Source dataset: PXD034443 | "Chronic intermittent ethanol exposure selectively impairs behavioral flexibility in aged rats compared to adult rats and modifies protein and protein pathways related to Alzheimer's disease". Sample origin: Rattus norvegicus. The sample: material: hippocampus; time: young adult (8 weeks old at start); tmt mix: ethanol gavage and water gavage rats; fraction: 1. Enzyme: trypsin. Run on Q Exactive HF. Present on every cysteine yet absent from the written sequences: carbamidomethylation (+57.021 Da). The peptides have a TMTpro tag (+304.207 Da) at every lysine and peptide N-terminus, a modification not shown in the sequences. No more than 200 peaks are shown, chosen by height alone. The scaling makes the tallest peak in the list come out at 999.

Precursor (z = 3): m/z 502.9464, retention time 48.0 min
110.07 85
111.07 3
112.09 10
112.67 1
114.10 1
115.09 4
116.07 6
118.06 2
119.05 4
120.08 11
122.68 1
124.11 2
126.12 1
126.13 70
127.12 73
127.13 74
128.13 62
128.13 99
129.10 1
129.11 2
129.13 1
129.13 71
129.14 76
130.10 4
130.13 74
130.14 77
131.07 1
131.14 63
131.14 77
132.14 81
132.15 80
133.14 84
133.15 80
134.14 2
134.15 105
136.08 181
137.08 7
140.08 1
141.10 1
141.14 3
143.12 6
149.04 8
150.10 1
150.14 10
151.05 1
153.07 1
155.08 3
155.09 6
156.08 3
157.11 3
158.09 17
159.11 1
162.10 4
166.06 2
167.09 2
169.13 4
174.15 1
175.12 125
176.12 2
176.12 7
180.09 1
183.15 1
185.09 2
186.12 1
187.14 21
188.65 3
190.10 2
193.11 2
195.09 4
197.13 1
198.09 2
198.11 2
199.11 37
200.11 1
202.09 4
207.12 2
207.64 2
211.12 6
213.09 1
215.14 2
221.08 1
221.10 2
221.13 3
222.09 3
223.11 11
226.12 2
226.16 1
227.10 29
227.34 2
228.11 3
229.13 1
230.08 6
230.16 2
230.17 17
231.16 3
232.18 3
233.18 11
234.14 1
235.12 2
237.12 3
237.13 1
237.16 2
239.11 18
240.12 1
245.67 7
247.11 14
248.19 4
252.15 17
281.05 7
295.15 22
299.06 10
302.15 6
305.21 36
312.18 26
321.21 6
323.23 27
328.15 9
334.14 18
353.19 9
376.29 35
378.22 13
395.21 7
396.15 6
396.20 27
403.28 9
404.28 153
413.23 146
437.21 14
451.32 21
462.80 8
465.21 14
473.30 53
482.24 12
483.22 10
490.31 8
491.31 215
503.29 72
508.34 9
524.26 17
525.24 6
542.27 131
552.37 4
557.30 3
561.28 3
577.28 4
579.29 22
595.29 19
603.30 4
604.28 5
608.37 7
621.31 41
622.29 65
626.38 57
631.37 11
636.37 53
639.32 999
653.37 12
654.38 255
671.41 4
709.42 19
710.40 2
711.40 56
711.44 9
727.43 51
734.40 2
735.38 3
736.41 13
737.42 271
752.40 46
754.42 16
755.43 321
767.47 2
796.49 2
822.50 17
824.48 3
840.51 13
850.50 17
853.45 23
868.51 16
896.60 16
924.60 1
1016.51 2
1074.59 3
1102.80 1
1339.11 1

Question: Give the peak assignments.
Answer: y1 (175.12), y2 (312.18), y3 (413.23), y3++ (207.12), y4 (542.27), y5 (639.32), y6 (752.40), y7 (853.45), y8 (1016.51), b1 (404.28), b2 (491.31), b3 (654.38), b4 (755.43), b5 (868.51), y1-H2O (157.11), y1-NH3 (158.09), y2-NH3 (295.15), y3-H2O (395.21), y3-NH3 (396.20), y3-H2O++ (198.11), y4-H2O (524.26), y4-NH3 (525.24), y5-H2O (621.31), y5-NH3 (622.29), y6-H2O (734.40), y6-NH3 (735.38), b2-H2O (473.30), b3-H2O (636.37), b4-H2O (737.42), b5-H2O (850.50), a1 (376.29), a3 (626.38), a4 (727.43), a5 (840.51), int. TI-CO (187.14), int. TI-H2O (197.13), int. PE-CO (199.11), int. TH-CO (211.12), int. TI (215.14), int. TH-H2O (221.10), int. PE (227.10), int. TH (239.11), int. PET (328.15), int. PETH (465.21), H immonium (110.07), R-NH3 immonium (112.09), R immonium (129.11), Y immonium (136.08), tag ion (305.21), reporter ion (126.12), reporter ion (126.13), reporter ion (127.12), reporter ion (127.13), reporter ion (128.13), reporter ion (128.13), reporter ion (129.13), reporter ion (129.13), reporter ion (129.14), reporter ion (130.13), reporter ion (130.14), reporter ion (131.14), reporter ion (131.14), reporter ion (132.14), reporter ion (132.15), reporter ion (133.14), reporter ion (133.15), reporter ion (134.14), reporter ion (134.15), H immonium M+1 (111.07), Y immonium M+1 (137.08), y1 M+1 (176.12), int. PE-CO M+1 (200.11), int. PE M+1 (228.11), int. TH M+1 (240.12)

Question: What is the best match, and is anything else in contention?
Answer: VSYTIPETHR, probability 99%

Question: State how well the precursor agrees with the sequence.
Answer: The m/z should be 502.9460 in theory, so the error is +0.7 ppm.

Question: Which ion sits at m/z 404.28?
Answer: The peak at m/z 404.28 is b1: the first residue (V), charge 1+.

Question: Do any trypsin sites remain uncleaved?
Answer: Zero.

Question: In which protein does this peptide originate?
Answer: Phosphatidylinositol transfer protein, membrane-associated 2 (Pitpnm2, A0A8I6AUE0), residues 1102 to 1111.